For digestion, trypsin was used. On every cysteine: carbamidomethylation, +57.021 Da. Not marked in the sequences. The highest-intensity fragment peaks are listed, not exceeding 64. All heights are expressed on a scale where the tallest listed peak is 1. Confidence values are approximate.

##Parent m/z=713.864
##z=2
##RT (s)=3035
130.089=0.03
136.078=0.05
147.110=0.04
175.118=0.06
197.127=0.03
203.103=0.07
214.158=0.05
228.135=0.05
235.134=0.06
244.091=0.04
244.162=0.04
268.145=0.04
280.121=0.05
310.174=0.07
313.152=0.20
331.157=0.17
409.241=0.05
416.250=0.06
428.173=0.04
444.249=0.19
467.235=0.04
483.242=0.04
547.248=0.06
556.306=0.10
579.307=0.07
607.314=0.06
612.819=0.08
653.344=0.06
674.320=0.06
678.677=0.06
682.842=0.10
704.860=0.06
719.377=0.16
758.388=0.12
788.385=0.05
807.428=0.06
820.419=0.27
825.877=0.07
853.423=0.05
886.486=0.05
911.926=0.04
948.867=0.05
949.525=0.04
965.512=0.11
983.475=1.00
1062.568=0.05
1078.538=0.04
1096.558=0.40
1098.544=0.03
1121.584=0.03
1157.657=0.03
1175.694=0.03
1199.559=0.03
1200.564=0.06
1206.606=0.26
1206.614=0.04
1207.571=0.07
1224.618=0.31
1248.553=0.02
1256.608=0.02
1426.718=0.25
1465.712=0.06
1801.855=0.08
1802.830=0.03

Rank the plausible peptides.
1) TTQIYTYFVYK - near certain, 99%

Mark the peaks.
immonium Y: 136.078
y1: 147.110
b2: 203.103
y2: 310.174
b3-H2O: 313.152
b3: 331.157
y3: 409.241
a4: 416.250
b4: 444.249
y7-H2O²⁺: 483.242
y4: 556.306
a5: 579.307
b5: 607.314
y9²⁺: 612.819
p-H2O²⁺: 704.860
y5: 719.377
y6: 820.419
b7-H2O: 853.423
y7: 983.475
y8-H2O: 1078.538
y8: 1096.558
y9-H2O: 1206.614
y9-NH3: 1207.571
y9: 1224.618
p: 1426.718